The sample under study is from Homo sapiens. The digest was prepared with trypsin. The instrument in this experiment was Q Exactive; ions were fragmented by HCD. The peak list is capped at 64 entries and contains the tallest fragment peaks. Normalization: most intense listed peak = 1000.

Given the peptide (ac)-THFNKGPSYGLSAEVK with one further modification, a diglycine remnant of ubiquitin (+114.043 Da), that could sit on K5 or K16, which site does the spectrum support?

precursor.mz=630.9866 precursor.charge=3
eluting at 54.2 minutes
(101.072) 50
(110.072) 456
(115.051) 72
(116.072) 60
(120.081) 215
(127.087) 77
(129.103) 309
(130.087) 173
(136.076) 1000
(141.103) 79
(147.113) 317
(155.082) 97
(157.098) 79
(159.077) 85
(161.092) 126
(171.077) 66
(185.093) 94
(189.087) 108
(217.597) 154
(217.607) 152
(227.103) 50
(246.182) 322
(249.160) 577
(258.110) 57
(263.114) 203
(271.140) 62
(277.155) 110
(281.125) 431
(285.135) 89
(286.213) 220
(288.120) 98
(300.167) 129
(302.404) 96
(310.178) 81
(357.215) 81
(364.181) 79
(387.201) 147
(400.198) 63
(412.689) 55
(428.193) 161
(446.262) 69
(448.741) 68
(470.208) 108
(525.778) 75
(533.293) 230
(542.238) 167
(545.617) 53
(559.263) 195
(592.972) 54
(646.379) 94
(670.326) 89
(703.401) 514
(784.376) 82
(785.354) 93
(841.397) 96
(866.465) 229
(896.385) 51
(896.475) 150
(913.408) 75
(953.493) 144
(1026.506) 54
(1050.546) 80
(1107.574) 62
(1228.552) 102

y1 at 147.113, y2 at 246.182 and y7 at 703.401 can be matched with the modification on K5, but not with it on K16. The modification sits at K5, so the peptide is (ac)-THFNK(gg)GPSYGLSAEVK.

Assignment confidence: 99%
Marked peaks: imm H 110.07 | a1 116.07 | imm F 120.08 | GP-CO internal 127.09 | y1-H2O 129.10 | y1-NH3 130.09 | imm Y 136.08 | y1 147.11 | GP internal 155.08 | PS-CO internal 157.10 | SA internal 159.08 | PS internal 185.09 | y2 246.18 | b2-H2O 263.11 | b2 281.13 | HF internal 285.14 | SAE internal 288.12 | K(gg)G internal 300.17 | y3-H2O 357.22 | a3 400.20 | b6-NH3++ 412.69 | b3 428.19 | y4 446.26 | y10++ 525.78 | y5 533.29 | b4 542.24 | y6 646.38 | y7 703.40 | b5 784.38 | b6 841.40 | y8 866.47 | y9 953.49 | y10 1050.55 | y11 1107.57